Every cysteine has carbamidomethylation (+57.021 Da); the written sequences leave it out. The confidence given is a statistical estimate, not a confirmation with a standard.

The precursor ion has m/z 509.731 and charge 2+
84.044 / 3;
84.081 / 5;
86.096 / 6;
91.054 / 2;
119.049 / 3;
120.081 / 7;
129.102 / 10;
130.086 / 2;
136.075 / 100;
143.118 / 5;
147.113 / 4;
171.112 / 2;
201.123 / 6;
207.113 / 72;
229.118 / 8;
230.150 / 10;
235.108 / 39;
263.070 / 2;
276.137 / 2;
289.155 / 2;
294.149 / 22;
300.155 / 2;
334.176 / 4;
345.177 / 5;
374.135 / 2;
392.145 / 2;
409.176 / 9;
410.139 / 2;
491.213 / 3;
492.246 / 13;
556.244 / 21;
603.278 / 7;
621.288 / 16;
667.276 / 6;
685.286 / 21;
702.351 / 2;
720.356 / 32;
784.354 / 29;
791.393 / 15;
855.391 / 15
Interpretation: YAVEFDM(ox)K
Match confidence: firm
Backbone bonds with an ion: 7 of 7
Residues whose order the peaks leave open: none
Assignments:
84.044 / 3 <imm. E-H2O>;
84.081 / 5 <imm. K-NH3>;
86.096 / 6 <n/a>;
91.054 / 2 <n/a>;
119.049 / 3 <n/a>;
120.081 / 7 <imm. F>;
129.102 / 10 <y1-H2O>;
130.086 / 2 <y1-NH3>;
136.075 / 100 <imm. Y>;
143.118 / 5 <int. AV-CO>;
147.113 / 4 <y1>;
171.112 / 2 <int. AV>;
201.123 / 6 <int. VE-CO>;
207.113 / 72 <a2>;
229.118 / 8 <int. VE>;
230.150 / 10 <y2-CH4SO>;
235.108 / 39 <b2>;
263.070 / 2 <int. DM(ox)>;
276.137 / 2 <y2-H2O>;
289.155 / 2 <n/a>;
294.149 / 22 <y2>;
300.155 / 2 <int. AVE>;
334.176 / 4 <b3>;
345.177 / 5 <y3-CH4SO>;
374.135 / 2 <n/a>;
392.145 / 2 <y3-NH3>;
409.176 / 9 <y3>;
410.139 / 2 <int. FDM(ox)>;
491.213 / 3 <int. VEFD>;
492.246 / 13 <y4-CH4SO>;
556.244 / 21 <y4>;
603.278 / 7 <n/a>;
621.288 / 16 <y5-CH4SO>;
667.276 / 6 <y5-H2O>;
685.286 / 21 <y5>;
702.351 / 2 <n/a>;
720.356 / 32 <y6-CH4SO>;
784.354 / 29 <y6>;
791.393 / 15 <y7-CH4SO>;
855.391 / 15 <y7>

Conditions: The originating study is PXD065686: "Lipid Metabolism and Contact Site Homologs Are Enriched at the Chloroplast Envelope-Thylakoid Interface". Sampled organism(s): Lathyrus oleraceus. The digestion used trypsin. Source instrument: Orbitrap Eclipse.